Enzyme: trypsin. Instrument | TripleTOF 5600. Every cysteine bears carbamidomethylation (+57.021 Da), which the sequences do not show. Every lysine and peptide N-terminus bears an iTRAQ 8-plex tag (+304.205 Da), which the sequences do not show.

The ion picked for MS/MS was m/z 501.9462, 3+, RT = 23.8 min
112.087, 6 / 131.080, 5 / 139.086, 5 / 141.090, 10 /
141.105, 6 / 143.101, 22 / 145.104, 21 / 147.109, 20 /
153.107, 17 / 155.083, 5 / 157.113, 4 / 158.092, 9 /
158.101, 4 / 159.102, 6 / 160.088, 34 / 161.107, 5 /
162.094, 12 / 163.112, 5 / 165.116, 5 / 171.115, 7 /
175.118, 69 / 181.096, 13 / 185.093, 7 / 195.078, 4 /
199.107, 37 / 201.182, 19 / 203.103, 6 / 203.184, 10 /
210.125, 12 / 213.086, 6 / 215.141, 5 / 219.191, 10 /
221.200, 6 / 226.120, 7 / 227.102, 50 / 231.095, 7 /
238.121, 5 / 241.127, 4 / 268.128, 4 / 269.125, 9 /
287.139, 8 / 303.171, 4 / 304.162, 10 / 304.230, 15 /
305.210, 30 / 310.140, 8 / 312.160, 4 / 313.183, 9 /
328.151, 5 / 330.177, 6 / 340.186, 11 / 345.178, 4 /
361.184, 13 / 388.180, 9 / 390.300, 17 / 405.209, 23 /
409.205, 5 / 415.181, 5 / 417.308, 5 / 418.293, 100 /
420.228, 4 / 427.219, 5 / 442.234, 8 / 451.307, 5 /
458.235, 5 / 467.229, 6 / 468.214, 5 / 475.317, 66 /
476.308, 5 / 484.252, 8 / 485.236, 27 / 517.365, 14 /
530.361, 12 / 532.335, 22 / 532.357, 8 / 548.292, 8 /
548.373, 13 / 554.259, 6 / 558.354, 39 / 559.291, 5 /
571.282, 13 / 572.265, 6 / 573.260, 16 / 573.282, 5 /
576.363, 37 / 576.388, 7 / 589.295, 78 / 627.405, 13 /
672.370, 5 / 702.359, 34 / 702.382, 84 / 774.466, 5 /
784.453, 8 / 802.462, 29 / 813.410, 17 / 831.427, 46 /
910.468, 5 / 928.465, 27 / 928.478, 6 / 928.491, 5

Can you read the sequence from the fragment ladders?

Given a precursor m/z of 501.9462 and a charge of 3+, the neutral mass equals 1502.817 Da.

The y-ion series, read from the C-terminus, with a start of 19.018 (water plus a proton):
y1 175.118: +156.100 = R
y2 304.162: +129.044 = E
y3 405.209: +101.047 = T
y5 589.295: +184.086 = a mass that would fit P + S
y6 702.382: +113.087 = L/I
y7 831.427: +129.045 = E
y8 928.478: +97.051 = P
MH+ - last y ion: 575.35 = a mass that would fit D + R, after taking off the terminal +304.21

Reading from the N-terminal end, the b series starts at a proton (1.007):
b1 418.293: +417.286 = L/I with the terminal +304.21
b2 475.317: +57.024 = G
b3 576.363: +101.046 = T
b5 802.462: +226.099 = a mass that would fit E + P

Result: LGTPEL(184.086 Da)TER, incomplete where a mass is shown. L stands for leucine or isoleucine, which have the same mass.

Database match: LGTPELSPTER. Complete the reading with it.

SP weighs 184.085, for the gap of 184.086.
Whole peptide: calculated 1502.825 Da, measured 1502.817.

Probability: 99%
Peaks accounted for:
m/z 175.118: y1
m/z 304.162: y2
m/z 405.209: y3
m/z 589.295: y5
m/z 702.382: y6
m/z 831.427: y7
m/z 928.478: y8
m/z 418.293: b1
m/z 475.317: b2
m/z 576.363: b3
m/z 802.462: b5
m/z 158.092: y1-NH3
m/z 287.139: y2-NH3
m/z 388.180: y3-NH3
m/z 484.252: y4-H2O
m/z 485.236: y4-NH3
m/z 571.282: y5-H2O
m/z 572.265: y5-NH3
m/z 813.410: y7-H2O
m/z 910.468: y8-H2O
m/z 558.354: b3-H2O
m/z 784.453: b5-H2O
m/z 390.300: a1
m/z 548.373: a3
m/z 774.466: a5
m/z 171.115: internal TP-CO
m/z 181.096: internal TP-H2O
m/z 185.093: internal SP
m/z 199.107: internal TP
m/z 227.102: internal PE
m/z 310.140: internal TPE-H2O
m/z 328.151: internal TPE
m/z 340.186: internal PEL
m/z 415.181: internal SPTE
m/z 427.219: internal PELS
m/z 112.087: immonium R-NH3